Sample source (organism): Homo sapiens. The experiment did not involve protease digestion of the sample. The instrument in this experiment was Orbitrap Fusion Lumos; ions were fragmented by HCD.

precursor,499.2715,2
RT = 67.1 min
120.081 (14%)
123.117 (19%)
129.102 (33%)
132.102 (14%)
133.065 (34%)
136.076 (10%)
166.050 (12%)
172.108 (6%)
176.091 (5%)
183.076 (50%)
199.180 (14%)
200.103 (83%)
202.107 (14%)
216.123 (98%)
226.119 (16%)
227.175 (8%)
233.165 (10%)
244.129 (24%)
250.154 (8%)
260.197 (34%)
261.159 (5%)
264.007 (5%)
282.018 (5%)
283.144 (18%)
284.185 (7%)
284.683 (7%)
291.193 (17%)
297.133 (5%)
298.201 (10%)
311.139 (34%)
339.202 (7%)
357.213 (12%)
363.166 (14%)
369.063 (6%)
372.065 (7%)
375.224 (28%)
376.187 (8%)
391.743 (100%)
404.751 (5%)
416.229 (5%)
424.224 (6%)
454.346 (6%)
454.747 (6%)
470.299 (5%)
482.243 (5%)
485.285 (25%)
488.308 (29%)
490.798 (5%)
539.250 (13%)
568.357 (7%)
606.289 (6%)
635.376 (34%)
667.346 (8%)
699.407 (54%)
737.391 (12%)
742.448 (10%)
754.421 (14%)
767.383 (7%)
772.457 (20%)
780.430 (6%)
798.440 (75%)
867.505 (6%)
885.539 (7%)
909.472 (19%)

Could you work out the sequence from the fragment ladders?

The neutral mass of the precursor (m/z 499.2715, 2+) is 996.528 Da.

y series, read from the C-terminus, starting from water plus a proton (19.018):
y1 132.102: +113.084 = L/I
y2 260.197: +128.095 = K
y3 375.224: +115.027 = D
y4 488.308: +113.084 = L/I
y5 635.376: +147.068 = F
y6 798.440: +163.064 = Y
Subtract the last y ion from the whole peptide (MH+): 199.10 = a mass that would fit A + Q

b ladder as read from the N-terminus, with a proton (1.007) as the base:
b2 200.103: +199.096 = a mass that would fit A + Q
b3 363.166: +163.063 = Y

Reading, N- to C-terminus: [199.096]YFLDKL (unresolved stretches are given as masses). I and L are not distinguished.

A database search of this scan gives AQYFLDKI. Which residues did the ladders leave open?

The gap of 199.096 is AQ, calculated 199.096.
The peptide's calculated mass is 996.528 Da.

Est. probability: 0.99
Matched peaks: immonium F 120.081, y1 132.102, immonium Y 136.076, a2 172.108, b2-NH3 183.076, b2 200.103, y2 260.197, y3-H2O 357.213, b3 363.166, y3 375.224, int. FLD 376.187, int. YFL 424.224, y7-H2O²⁺ 454.747, y4-H2O 470.299, y4 488.308, int. YFLD 539.250, b5-NH3 606.289, y5 635.376, y6-H2O 780.430, y6 798.440, y7-NH3 909.472